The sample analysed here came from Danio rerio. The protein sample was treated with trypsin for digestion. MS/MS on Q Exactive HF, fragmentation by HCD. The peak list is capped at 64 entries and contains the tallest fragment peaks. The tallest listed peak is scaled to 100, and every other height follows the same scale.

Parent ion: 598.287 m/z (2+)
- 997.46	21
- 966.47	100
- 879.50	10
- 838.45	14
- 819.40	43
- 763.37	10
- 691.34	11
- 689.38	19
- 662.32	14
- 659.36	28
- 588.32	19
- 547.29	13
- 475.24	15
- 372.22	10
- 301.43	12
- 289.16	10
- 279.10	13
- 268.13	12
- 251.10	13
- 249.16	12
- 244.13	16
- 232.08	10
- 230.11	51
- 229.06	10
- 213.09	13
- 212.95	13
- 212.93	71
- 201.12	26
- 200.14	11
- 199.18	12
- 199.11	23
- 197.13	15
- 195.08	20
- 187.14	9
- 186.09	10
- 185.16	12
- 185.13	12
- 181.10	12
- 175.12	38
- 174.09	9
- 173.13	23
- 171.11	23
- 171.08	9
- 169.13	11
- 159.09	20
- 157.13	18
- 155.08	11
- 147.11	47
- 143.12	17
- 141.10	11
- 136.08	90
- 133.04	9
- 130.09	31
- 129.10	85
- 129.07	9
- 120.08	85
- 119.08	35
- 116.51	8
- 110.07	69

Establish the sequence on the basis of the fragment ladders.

The precursor has m/z 598.287 and charge 2+, which gives a neutral mass of 1194.559 Da.

y ions: C-terminus first, starting mass water plus a proton (19.018):
y1 175.12: +156.10 = R
y2 289.16: +114.04 = N
y3 475.24: +186.08 = W
y4 588.32: +113.08 = L/I
y5 659.36: +71.04 = A
y6 819.40: +160.04 = C(+57.02)
y7 966.47: +147.07 = F
Spacing between the final y ion and MH+: 229.10 = a gap that fits Q + T (order open)

What the steps support is <gap 229.10>FC(+57.02)ALWNR; they leave the rest open. Leu and Ile weigh the same, so both are written L.

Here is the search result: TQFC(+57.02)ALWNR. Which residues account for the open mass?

229.10: TQ, 229.106 by calculation
The whole peptide comes to 1194.560 Da, against 1194.559 measured.

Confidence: firm, 99%
Peaks accounted for:
* 120.08 = immonium F
* 133.04 = immonium C(cam)
* 159.09 = immonium W
* 175.12 = y1
* 213.09 = b2-NH3
* 230.11 = b2
* 289.16 = y2
* 475.24 = y3
* 588.32 = y4
* 659.36 = y5
* 819.40 = y6
* 966.47 = y7